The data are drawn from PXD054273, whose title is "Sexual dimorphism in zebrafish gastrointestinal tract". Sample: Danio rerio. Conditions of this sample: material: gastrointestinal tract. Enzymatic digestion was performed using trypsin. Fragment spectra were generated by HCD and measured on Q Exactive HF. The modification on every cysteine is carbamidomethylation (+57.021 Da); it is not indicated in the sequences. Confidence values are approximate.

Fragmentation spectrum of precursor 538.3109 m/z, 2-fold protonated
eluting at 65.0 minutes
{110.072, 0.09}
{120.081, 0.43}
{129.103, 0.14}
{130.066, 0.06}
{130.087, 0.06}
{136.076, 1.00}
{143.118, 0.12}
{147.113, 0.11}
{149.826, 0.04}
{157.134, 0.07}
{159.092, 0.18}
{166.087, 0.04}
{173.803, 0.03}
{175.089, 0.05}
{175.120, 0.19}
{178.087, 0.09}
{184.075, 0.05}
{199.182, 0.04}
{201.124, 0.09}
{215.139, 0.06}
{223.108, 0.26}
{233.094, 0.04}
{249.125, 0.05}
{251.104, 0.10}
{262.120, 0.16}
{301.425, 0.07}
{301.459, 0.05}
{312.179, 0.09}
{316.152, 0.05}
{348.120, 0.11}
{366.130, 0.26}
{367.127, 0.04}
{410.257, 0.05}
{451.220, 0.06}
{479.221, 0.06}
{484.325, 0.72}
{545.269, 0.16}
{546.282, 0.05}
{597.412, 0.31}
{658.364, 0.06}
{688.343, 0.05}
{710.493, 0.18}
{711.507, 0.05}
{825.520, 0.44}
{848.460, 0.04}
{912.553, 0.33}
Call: YSDLLPLVR [firm]
Elemental formula: C50H82N12O14
Precursor mass error: -0.1 ppm
Intensity explained: 59%
Bonds covered: 6 of 8
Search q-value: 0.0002
Organism: Danio rerio
Order not shown by the fragments: P6-V8
Assignments: 136.08 [imm Y], 484.33 [y4], 825.52 [y7], 912.55 [y8], 597.41 [y5], 366.13 [b3], 223.11 [a2], 175.12 [y1], 710.49 [y6], 348.12 [b3-18], 251.10 [b2], 316.15 [int SDL], 233.09 [b2-18]